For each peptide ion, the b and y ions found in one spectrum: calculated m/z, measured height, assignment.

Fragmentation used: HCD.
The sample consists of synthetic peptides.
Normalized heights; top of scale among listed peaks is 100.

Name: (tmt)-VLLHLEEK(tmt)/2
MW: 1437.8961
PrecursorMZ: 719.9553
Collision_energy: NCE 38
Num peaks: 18
329.239 92 b1
346.736 2 b4++
376.276 44 y1
442.323 100 b2
442.756 14 y5++
499.298 3 y6++
505.318 34 y2
555.407 73 b3
555.840 5 y7++
634.361 53 y3
692.466 41 b4
747.445 52 y4
805.550 15 b5
884.504 50 y5
934.592 11 b6
997.588 19 y6
1063.635 7 b7
1110.672 17 y7

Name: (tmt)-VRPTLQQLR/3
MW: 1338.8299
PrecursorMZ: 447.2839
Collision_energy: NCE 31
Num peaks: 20
175.119 69 y1
243.174 34 b2++
288.203 11 y2
329.239 8 b1
342.224 3 b4++
398.766 16 b5++
416.262 25 y3
428.256 13 y7++
462.795 50 b6++
485.340 5 b2
506.307 5 y8++
526.824 100 b7++
544.320 61 y4
583.366 45 b8++
657.404 31 y5
758.452 12 y6
796.524 2 b5
855.505 39 y7
924.583 8 b6
1052.641 7 b7

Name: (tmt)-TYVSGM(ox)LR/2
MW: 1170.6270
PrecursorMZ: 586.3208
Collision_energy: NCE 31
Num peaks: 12
175.119 87 y1
288.203 26 y2
331.218 56 b1
494.281 52 b2
579.292 48 y5
593.350 86 b3
678.360 19 y6
680.382 40 b4
737.403 100 b5
841.424 52 y7
884.439 93 b6
997.523 38 b7

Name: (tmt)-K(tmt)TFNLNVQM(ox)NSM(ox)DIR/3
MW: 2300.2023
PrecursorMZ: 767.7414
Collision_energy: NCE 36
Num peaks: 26
175.119 16 y1
288.203 100 y2
294.218 3 b1++
344.742 6 b2++
403.230 3 y3
418.276 12 b3++
475.297 53 b4++
531.839 33 b5++
550.265 1 y4
587.428 5 b1
588.861 98 b6++
637.297 2 y5
638.395 38 b7++
702.424 31 b8++
751.340 5 y6
775.942 5 b9++
832.963 3 b10++
835.544 3 b3
876.479 1 b11++
949.587 13 b4
1007.511 4 b13++
1026.434 4 y8
1125.503 1 y9
1176.714 13 b6
1275.782 8 b7
1403.841 3 b8